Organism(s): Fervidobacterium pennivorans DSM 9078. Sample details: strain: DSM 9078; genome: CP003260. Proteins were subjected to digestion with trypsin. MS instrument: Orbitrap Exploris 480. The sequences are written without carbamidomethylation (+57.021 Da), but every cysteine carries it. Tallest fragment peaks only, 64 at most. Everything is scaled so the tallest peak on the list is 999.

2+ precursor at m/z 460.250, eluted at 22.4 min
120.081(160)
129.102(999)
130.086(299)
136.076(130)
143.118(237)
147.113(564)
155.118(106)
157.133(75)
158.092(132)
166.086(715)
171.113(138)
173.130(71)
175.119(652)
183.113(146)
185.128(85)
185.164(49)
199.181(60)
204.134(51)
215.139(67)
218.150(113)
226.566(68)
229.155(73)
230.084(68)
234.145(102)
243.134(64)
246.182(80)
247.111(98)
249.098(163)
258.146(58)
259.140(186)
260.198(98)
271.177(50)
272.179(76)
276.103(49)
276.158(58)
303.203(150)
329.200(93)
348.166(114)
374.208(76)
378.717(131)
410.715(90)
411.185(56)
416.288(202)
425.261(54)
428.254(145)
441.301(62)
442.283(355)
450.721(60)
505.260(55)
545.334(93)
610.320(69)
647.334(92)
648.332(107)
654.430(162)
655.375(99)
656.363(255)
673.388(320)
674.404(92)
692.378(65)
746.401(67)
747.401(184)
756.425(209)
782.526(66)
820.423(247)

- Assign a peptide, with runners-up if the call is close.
  VM(+15.99)QELGVK
Posterior probability: 0.99

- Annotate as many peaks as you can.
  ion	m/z
y(1)-H2O	129.102
y(1)-NH3	130.086
y(1)	147.113
b(2)-CH4SO	183.113
y(2)-NH3	229.155
y(2)	246.182
b(2)	247.111
y(3)	303.203
y(7)-CH4SO²⁺	378.717
y(7)²⁺	410.715
y(4)	416.288
parent-CH4SO²⁺	428.254
y(5)	545.334
b(6)-CH4SO	610.320
y(6)-H2O	655.375
y(6)-NH3	656.363
y(6)	673.388
y(7)-CH4SO	756.425
y(7)	820.423

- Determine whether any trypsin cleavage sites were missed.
  There are none.